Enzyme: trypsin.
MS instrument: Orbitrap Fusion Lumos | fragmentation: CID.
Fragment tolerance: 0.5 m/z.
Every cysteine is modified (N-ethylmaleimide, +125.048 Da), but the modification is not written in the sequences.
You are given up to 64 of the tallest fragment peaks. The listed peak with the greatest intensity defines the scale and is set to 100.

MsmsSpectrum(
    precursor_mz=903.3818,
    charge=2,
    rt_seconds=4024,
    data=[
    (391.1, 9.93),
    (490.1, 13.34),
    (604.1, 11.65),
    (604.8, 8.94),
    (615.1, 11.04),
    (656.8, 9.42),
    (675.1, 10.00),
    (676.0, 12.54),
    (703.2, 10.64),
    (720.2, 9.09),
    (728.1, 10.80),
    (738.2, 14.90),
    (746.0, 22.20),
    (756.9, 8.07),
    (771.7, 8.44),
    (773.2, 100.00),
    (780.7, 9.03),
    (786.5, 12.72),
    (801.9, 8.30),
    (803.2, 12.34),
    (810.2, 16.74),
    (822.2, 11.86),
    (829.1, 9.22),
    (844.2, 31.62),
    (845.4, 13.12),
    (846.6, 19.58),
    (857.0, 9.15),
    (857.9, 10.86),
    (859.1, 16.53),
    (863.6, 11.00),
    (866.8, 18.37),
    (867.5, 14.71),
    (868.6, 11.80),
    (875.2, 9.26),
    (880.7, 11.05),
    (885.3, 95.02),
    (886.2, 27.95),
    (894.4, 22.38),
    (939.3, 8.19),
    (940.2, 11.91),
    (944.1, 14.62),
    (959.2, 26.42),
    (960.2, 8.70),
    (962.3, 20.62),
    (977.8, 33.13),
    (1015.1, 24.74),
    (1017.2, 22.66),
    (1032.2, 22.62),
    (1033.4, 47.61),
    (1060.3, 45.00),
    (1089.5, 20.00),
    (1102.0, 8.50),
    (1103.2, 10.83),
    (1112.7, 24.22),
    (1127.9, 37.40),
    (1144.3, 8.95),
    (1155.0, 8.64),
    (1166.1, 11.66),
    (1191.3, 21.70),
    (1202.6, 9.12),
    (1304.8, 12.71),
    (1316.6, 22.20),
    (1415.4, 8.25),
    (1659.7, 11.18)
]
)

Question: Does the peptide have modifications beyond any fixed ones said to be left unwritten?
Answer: No.

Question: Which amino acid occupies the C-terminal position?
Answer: K, lysine.

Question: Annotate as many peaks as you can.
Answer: y3 (391.1); y4 (490.1); b5 (615.1); y6 (676.0); b6-H2O (728.1); b6 (746.0); y7 (773.2); y14²⁺ (810.2); b7-H2O (829.1); y8 (844.2); y8+i (845.4); parent-H2O²⁺ (894.4); b8-H2O (944.1); y9 (959.2); y9+i (960.2); b8 (962.3); b9-H2O (1015.1); b9 (1033.4); y10 (1060.3); y11 (1191.3); b13 (1415.4); b15 (1659.7)

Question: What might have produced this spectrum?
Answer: DASCLMTDAPGEVDEK, 99%

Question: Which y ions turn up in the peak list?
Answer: y3, y4, y6, y7, y8, y9, y10, y11 and y14.

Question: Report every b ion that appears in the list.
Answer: b5, b6, b8, b9, b13 and b15.

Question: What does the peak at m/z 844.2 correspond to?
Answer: The peak at m/z 844.2 is the ion y8, which here means the last 8 residues (APGEVDEK), charge 1+.